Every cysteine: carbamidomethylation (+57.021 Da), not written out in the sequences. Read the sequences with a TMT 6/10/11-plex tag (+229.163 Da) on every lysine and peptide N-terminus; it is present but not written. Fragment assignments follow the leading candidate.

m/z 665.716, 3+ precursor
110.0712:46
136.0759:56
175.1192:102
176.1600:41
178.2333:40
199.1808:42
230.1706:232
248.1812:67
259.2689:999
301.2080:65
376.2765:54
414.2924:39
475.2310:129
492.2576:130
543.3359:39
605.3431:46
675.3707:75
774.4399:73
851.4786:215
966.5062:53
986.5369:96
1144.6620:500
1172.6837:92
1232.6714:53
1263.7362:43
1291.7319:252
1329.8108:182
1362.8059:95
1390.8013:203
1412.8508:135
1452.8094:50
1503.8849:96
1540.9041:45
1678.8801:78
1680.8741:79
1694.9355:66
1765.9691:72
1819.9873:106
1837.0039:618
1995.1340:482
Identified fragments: 175.12 (y_1 +R) | 492.26 (y_4 +PGY) | 605.34 (y_5 +L) | 851.48 (y_7 +FV) | 966.51 (y_8 +D) | 1452.81 (y_10 +KE) | 1694.94 (y_12 +LE) | 301.21 (b_1 +A) | 414.29 (b_2 +L) | 543.34 (b_3 +E) | 1144.66 (b_6 +KED) | 1291.73 (b_7 +F) | 1390.80 (b_8 +V) | 1503.88 (b_9 +L) | 475.23 (y_4-NH3) | 1263.74 (a_7) | 1362.81 (a_8) | 1995.13 (precursor) | 136.08 (Y immonium) | 230.17 (cleaved tag)
Putative peptide: ALEKEDFVLPGYR
P(correct): 99%
Modifications: only the fixed ones; Elemental formula: C87[13C]8H149N19[15N]2O25; Monoisotopic mass: 1994.1243 Da; Cleavages seen: 9 of 12; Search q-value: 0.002; From protein: Pyruvate dehydrogenase E1 component subunit alpha (pdhA, P21881); Location: 94-106; Order taken from the database: K4-E5, P10-Y12

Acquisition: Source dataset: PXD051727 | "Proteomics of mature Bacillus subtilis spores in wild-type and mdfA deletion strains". Sampled organism(s): Bacillus subtilis PY79. Sample details: strain: PY79; material: mature spores; extract: high pH reversed-phase peptide fraction; fraction: 5. Proteolysis was carried out with trypsin. MS used: Orbitrap Fusion.